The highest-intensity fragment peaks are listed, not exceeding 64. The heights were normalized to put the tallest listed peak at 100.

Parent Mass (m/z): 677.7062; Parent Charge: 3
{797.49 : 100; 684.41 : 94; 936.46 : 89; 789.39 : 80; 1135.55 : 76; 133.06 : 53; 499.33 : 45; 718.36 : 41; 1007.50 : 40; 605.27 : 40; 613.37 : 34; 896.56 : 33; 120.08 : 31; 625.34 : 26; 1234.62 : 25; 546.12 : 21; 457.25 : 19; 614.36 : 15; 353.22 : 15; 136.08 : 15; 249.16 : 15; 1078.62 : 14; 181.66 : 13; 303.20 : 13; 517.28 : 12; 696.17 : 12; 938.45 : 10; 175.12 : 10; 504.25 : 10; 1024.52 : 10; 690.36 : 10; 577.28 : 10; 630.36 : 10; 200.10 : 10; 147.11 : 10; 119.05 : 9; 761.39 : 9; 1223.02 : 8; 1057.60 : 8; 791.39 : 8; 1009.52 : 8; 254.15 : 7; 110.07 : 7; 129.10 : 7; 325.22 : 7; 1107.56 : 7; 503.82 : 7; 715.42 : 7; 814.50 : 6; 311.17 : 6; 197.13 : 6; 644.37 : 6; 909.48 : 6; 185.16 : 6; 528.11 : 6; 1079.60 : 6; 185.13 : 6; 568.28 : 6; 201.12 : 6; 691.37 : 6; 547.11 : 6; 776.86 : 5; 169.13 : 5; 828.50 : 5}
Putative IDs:
- (pyro)-QIDGAHIAFAQVIANPVGVK (99%)
Modified residues: cyclisation to pyroglutamate on the N-terminus
Calculated mass: 2030.0949 Da
Bonds covered: 12 of 19
Protein match: Phospho-2-dehydro-3-deoxyheptonate aldolase AroG (aroG, O53512)
Species: Mycobacterium tuberculosis
Peak identities: 110.07 [Imm-H]; 120.08 [Imm-F]; 129.10 [y1-H2O]; 147.11 [y1]; 185.13 [internal-IA]; 197.13 [a2]; 200.10 [internal-AQ]; 254.15 [internal-PVG]; 303.20 [y3]; 311.17 [internal-NPV]; 353.22 [internal-PVGV]; 499.33 [y5]; 504.25 [b10^2]; 568.28 [b11^2]; 577.28 [a6]; 605.27 [b6]; 613.37 [y6]; 684.41 [y7]; 690.36 [a7]; 718.36 [b7]; 761.39 [a8]; 789.39 [b8]; 797.49 [y8]; 896.56 [y9]; 936.46 [b9]; 1007.50 [b10]; 1107.56 [a11]; 1135.55 [b11]; 1234.62 [b12]

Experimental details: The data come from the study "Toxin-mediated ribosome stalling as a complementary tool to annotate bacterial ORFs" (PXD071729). Species of origin: Mycobacterium tuberculosis H37Rv. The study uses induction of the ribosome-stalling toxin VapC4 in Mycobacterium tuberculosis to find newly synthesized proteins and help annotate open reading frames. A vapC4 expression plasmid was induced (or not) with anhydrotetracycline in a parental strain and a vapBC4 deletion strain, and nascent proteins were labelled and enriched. The protease here was trypsin. Analysis was carried out on Orbitrap Eclipse.